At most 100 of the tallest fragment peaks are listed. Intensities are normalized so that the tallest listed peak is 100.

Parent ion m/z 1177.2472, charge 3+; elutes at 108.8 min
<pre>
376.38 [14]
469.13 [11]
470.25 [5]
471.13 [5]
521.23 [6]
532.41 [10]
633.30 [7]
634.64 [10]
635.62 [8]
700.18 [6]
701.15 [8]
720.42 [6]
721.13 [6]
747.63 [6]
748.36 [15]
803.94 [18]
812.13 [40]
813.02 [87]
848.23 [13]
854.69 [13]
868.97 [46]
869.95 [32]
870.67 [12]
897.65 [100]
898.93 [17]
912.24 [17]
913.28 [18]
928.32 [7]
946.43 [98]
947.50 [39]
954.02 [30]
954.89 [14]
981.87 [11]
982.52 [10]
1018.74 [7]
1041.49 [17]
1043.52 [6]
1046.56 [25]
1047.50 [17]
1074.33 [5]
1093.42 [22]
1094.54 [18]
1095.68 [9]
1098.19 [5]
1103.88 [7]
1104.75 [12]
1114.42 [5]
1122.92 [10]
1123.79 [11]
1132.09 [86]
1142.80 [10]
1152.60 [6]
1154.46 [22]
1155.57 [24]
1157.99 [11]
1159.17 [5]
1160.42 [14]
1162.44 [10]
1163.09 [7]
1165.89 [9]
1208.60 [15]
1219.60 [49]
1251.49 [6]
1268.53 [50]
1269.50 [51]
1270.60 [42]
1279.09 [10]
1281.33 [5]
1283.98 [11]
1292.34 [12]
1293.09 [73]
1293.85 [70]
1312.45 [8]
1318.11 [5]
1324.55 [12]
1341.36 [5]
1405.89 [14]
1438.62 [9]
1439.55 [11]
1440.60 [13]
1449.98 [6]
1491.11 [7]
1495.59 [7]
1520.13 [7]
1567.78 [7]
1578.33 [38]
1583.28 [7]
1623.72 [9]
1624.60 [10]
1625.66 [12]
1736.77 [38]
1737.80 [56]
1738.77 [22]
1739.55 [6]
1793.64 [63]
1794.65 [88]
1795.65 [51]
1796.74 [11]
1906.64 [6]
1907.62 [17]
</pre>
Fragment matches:
897.65 → y14++
946.43 → y7
1293.09 → b20++
1793.64 → y14
1268.53 → b9
868.97 → b13++
812.13 → b12++
947.50 → y7 M+1
1736.77 → b13
954.02 → y15++
1046.56 → b16++
1154.46 → b8
1093.42 → y8
1094.54 → y8 M+1
912.24 → b6
1041.49 → b7
1208.60 → y9
1405.89 → b22++
1440.60 → b23-NH3++ or b23-H2O++
1283.98 → b20-NH3++ or b20-H2O++
981.87 → b15++
634.64 → b9++
1624.60 → b12 M+1
1623.72 → b12
1438.62 → y11
1103.88 → b17++
928.32 → y7-H2O
633.30 → y4
1152.60 → b18-H2O++
720.42 → y5
1251.49 → b9-NH3
521.23 → b7++
1906.64 → y15
700.18 → b4
Possible sequences:
1) (+229.16)-HGFELVELNPEELPEEDDDFPESTGVK(+229.16) - firm
Modifications: a TMT 6/10/11-plex tag on the N-terminus and a TMT 6/10/11-plex tag on K27
Chemical formula: C151[13C]8H239N33[15N]2O55
Error: +0.2 ppm
Matched intensity: 42%
Cleavages seen: 15 of 26
Protein match: Alpha- and gamma-adaptin-binding protein p34 (Aagab, Q8R2R3)
Protein's organism: Mus musculus
Precursor neutral mass: 3528.720 Da

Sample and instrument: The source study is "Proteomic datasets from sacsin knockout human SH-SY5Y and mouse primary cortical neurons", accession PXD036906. Derived from Mus musculus. Enzyme used for proteolysis: trypsin. How were the ions fragmented? By CID. Expect fragment mass errors of up to 0.5 m/z.